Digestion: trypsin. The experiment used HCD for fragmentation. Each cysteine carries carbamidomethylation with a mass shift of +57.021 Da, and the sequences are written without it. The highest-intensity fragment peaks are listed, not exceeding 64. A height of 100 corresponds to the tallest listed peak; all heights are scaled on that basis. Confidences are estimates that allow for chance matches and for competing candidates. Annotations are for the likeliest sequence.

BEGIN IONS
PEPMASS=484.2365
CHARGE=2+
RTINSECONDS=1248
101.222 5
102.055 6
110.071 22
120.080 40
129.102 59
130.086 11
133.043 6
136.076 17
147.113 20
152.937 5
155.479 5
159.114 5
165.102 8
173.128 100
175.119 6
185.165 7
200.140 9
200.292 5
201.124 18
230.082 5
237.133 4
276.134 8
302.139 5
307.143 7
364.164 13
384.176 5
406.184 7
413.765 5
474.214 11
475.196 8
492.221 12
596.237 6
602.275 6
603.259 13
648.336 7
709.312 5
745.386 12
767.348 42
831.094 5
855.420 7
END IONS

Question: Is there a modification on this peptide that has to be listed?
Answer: None to report.

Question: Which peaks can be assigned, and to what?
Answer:
| m/z | ion |
|---|---|
| 147.113 | y1 |
| 307.143 | y2 |
| 364.164 | y3 |
| 492.221 | y4 |
| 767.348 | y6 |
| 384.176 | y6(2+) |
| 201.124 | b2 |
| 129.102 | y1-H2O |
| 130.086 | y1-NH3 |
| 474.214 | y4-H2O |
| 475.196 | y4-NH3 |
| 603.259 | y5-NH3 |
| 173.128 | a2 |
| 276.134 | internal FQ |
| 120.080 | immonium F |
| 133.043 | immonium C(cam) |

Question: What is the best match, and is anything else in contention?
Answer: SIFQQGCK (prob. 99%)

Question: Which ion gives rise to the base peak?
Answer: m/z: 173.128 | Ion: a2 | Description: the first 2 residues (SI), charge 1+, minus CO

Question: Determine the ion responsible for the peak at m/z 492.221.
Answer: That peak, m/z 492.221, is y4: the last 4 residues (QGCK), charge 1+.

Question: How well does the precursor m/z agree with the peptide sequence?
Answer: -0.9 ppm, based on a calculated m/z of 484.2369.

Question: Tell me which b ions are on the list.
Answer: b2.